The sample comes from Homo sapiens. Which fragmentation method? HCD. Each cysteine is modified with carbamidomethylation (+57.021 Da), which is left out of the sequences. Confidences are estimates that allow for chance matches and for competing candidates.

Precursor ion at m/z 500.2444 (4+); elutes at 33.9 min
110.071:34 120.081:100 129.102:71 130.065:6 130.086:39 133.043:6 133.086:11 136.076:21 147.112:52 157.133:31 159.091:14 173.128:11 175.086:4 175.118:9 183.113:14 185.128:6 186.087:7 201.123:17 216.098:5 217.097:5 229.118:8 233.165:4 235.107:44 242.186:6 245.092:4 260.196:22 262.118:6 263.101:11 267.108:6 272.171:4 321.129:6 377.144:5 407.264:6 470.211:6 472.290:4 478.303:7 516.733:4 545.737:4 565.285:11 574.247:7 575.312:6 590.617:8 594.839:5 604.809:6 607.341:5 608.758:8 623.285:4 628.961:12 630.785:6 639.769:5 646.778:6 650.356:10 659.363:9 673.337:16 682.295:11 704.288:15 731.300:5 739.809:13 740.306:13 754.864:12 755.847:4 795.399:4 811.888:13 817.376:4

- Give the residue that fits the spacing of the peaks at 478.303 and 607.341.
  The distance between the peaks is 129.038, which fits the residue mass of glutamate (E), 129.043.

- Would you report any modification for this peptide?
  No modification to report.

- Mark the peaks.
  y1 +K 147.112
y2 +L 260.196
y3 +F 407.264
y4 +A 478.303
y5 +E 607.341
y7 +GM 795.399
y10++ +RQE 604.809
y11++ +H 673.337
y12++ +Y 754.864
y13++ +N 811.888
y14+++ +F 590.617
y15+++ +D 628.961
b2 +LD 229.118
b10++ 630.785
y1-H2O 129.102
y1-NH3 130.086
y2-H2O 242.186
a2 201.123
internal DF-CO 235.107
internal FN 262.118
internal DF 263.101
internal DFN 377.144
imm(H) 110.071
imm(F) 120.081
imm(Y) 136.076

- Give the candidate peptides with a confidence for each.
  1. LDFNYHRQEGMEAFLK (high)

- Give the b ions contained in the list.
  b2 and b10.

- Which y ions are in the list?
  y1, y2, y3, y4, y5, y7, y10, y11, y12, y13, y14 and y15.

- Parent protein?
  Carboxypeptidase M (CPM, P14384), residues 18 to 33.

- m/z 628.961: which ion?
  Ion y15+++ is the peak at m/z 628.961: the last 15 residues (DFNYHRQEGMEAFLK), charge 3+.